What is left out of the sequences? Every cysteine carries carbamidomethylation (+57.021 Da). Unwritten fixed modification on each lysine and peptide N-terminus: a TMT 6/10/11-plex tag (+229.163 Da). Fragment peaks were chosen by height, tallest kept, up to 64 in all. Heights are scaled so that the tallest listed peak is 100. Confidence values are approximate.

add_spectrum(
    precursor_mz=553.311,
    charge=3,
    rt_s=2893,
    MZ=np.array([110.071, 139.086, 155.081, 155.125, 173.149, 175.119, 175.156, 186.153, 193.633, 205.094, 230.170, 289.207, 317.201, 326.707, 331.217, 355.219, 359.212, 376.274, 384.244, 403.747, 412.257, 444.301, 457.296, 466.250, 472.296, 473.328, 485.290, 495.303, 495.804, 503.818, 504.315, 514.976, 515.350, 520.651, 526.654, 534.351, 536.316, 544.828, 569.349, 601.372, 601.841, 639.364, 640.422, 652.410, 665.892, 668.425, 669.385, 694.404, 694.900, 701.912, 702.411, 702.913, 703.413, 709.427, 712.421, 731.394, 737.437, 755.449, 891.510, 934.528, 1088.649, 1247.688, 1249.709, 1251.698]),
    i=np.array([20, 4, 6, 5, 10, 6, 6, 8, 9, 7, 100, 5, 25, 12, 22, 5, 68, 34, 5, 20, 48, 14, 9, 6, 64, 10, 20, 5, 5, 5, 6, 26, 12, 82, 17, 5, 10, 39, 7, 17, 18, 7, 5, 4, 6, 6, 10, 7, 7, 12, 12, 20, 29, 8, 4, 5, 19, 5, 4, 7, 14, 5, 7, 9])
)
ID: ELPVS[Phospho]PGHRK - 0.99
Molecular formula: C65[13C]8H123N18[15N]2O21P | Calculated monoisotopic mass: 1656.9118 Da | Bonds covered: 5 of 9 | Protein match: Nuclear factor erythroid 2-related factor 2 (NFE2L2, Q16236) | Location: 429-438 | Protein's organism: Homo sapiens | Order taken from the database: V4-S5, P6-R9
Ions assigned: imm H at 110.071, internal PG at 155.081, tag ion at 230.170, y3-NH3^2 at 326.707, a1 at 331.217, y4-NH3^2 at 355.219, b1 at 359.212, y1 at 376.274, y5-NH3^2 at 403.747, y5^2 at 412.257, a2 at 444.301, b2 at 472.296, y2-NH3 at 515.350, prec-H3PO4^3 at 520.651, y8-H3PO4^2 at 544.828, b3 at 569.349, y9-H3PO4^2 at 601.372, y3-NH3 at 652.410, y4-NH3 at 709.427, b5-H3PO4 at 737.437, b7-H3PO4 at 891.510, y8-H3PO4 at 1088.649

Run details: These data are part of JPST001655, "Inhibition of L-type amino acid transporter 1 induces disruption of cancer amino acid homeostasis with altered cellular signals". The sample comes from Homo sapiens. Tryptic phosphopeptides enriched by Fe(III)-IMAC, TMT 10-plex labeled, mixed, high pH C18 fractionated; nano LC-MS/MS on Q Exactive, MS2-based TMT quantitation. Proteins were proteolysed with trypsin. Tandem mass spectra were obtained on Q Exactive.